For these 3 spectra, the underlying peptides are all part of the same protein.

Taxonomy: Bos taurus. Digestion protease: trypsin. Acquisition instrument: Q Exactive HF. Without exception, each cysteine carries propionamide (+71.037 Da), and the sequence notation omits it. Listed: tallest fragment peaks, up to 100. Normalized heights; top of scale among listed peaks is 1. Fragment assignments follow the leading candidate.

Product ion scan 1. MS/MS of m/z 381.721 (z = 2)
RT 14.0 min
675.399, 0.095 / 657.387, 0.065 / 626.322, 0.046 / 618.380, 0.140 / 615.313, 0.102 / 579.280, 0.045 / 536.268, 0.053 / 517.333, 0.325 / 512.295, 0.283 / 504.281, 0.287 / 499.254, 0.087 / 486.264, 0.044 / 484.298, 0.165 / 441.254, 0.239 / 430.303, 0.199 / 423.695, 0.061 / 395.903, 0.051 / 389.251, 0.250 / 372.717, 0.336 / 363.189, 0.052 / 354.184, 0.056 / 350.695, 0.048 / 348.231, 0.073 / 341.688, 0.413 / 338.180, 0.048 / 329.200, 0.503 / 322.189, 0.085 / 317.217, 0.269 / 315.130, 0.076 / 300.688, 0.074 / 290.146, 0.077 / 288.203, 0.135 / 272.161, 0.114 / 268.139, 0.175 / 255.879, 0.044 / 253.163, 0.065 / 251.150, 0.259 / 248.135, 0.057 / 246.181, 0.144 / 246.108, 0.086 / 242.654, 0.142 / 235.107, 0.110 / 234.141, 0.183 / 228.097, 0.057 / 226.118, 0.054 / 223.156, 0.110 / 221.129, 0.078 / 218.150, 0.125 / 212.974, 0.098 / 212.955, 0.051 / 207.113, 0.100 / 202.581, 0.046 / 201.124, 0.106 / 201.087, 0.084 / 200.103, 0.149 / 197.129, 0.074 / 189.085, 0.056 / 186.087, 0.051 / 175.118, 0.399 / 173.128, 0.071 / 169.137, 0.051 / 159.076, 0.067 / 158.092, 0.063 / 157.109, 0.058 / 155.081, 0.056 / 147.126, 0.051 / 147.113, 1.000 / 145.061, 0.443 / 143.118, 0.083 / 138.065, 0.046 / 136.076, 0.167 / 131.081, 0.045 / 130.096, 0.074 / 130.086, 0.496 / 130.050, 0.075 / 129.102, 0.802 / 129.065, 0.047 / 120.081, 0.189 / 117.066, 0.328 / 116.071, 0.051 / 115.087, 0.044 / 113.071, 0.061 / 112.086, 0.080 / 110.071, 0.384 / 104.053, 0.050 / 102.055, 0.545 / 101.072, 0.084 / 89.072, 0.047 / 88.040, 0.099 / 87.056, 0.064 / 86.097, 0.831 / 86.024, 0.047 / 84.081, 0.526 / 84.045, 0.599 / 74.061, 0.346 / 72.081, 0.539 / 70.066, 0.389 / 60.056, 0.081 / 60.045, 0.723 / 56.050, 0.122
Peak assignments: 147.113 -> y1, 246.181 -> y2, 317.217 -> y3, 430.303 -> y4, 517.333 -> y5, 618.380 -> y6, 675.399 -> y7, 145.061 -> b2, 246.108 -> b3, 129.102 -> y1-H2O, 130.086 -> y1-NH3, 300.688 -> y6-H2O 2+, 657.387 -> y7-H2O, 329.200 -> y7-H2O 2+, 228.097 -> b3-H2O, 315.130 -> b4-H2O, 499.254 -> b6-H2O, 60.045 -> a1, 117.066 -> a2, 372.717 -> precursor-H2O 2+, 272.161 -> int SIA, 72.081 -> immonium V, 74.061 -> immonium T, 84.081 -> immonium K-NH3, 86.097 -> immonium L/I
Peptide matches: {"SGTSIAVK": "99%"}

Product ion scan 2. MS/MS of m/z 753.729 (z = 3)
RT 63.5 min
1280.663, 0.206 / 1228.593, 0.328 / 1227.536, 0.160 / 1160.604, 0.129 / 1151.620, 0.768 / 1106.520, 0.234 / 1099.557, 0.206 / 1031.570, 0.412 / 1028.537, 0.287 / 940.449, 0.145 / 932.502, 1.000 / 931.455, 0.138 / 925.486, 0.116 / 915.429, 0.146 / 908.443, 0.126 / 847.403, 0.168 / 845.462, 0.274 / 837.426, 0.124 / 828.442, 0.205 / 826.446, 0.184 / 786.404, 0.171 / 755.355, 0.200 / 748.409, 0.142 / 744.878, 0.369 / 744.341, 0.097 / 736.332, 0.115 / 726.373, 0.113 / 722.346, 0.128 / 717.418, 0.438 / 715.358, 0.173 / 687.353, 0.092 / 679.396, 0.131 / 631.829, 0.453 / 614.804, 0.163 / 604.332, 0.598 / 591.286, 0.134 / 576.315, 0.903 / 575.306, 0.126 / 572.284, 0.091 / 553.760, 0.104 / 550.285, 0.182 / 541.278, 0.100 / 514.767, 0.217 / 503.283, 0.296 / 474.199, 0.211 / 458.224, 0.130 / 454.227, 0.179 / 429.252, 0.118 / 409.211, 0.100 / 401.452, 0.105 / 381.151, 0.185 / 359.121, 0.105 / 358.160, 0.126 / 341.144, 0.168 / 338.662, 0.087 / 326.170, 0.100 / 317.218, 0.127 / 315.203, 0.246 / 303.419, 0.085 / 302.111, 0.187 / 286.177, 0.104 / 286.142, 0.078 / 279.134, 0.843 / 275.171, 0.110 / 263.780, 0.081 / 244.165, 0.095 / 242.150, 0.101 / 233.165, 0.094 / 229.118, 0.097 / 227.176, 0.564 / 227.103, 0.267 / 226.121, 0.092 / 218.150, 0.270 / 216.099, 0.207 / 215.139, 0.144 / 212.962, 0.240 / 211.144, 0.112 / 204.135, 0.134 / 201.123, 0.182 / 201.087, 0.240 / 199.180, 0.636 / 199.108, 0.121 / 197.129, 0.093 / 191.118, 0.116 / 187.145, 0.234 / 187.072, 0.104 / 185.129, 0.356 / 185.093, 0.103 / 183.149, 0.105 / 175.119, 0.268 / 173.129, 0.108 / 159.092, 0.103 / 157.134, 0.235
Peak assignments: 218.150 -> y2, 317.218 -> y3, 503.283 -> y5, 604.332 -> y6, 717.418 -> y7, 845.462 -> y8, 932.502 -> y9, 1031.570 -> y10, 1160.604 -> y11, 185.129 -> b2, 286.177 -> b3, 786.404 -> b7, 1028.537 -> b9, 514.767 -> b9 2+, 1099.557 -> b10, 550.285 -> b10 2+, 1228.593 -> b11, 614.804 -> b11 2+, 828.442 -> b15 2+, 201.123 -> y2-NH3, 541.278 -> b10-H2O 2+, 157.134 -> a2, 286.142 -> int GEV, 358.160 -> int DLE
Peptide matches: {"IATEKQDLEAEVSQLTGEVAK": "98%"}

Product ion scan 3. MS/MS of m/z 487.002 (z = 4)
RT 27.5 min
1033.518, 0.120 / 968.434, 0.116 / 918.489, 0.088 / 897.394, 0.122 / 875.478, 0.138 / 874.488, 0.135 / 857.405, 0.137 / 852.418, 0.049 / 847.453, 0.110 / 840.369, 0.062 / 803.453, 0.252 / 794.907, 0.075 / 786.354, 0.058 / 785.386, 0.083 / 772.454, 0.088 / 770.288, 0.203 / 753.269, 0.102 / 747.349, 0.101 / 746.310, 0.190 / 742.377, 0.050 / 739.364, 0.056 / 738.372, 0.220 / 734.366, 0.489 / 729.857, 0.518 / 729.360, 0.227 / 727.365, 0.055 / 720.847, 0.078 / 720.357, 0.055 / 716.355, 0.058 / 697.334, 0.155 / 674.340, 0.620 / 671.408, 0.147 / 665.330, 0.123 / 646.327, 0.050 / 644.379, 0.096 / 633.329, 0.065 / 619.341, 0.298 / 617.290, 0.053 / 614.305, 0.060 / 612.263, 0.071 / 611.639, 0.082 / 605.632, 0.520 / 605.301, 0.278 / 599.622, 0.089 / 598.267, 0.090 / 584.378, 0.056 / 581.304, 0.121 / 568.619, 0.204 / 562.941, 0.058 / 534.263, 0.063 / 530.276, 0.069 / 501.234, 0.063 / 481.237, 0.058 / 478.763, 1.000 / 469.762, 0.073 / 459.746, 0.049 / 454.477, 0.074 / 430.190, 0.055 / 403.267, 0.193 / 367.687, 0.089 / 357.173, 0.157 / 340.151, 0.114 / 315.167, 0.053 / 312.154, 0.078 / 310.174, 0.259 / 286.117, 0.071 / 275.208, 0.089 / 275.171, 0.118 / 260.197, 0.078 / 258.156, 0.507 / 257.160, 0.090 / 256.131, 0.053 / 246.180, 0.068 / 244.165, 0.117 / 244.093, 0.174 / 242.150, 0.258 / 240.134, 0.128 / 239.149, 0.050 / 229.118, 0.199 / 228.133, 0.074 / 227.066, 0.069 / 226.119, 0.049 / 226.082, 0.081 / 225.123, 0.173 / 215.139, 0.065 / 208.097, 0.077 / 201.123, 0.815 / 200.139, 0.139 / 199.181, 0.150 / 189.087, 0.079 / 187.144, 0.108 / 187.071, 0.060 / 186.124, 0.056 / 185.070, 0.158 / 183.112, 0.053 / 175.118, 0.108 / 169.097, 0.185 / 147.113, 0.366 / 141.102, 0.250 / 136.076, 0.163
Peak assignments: 147.113 -> y1, 275.171 -> y2, 403.267 -> y3, 619.341 -> y5, 310.174 -> y5 2+, 734.366 -> y6, 367.687 -> y6 2+, 847.453 -> y7, 918.489 -> y8, 459.746 -> y8 2+, 1033.518 -> y9, 581.304 -> y10 2+, 674.340 -> y12 2+, 738.372 -> y13 2+, 794.907 -> y14 2+, 530.276 -> y14 3+, 852.418 -> y15 2+, 568.619 -> y15 3+, 242.150 -> b2, 357.173 -> b3, 257.160 -> y2-H2O, 716.355 -> y6-H2O, 665.330 -> y12-H2O 2+, 729.360 -> y13-H2O 2+, 729.857 -> y13-NH3 2+, 225.123 -> b2-NH3, 340.151 -> b3-NH3, 315.167 -> int GEK, 430.190 -> int GEKD
Peptide matches: {"LQDIQGEKDALDSEKQK": "99%"}

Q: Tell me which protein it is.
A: Diaphanous related formin 1 (DIAPH1, A0ABI0NVG4).

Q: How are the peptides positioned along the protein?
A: SGTSIAVK (304-311), LQDIQGEKDALDSEKQK (512-528), IATEKQDLEAEVSQLTGEVAK (529-549).

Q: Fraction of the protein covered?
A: Covered: 46 of 837 residues = 5%.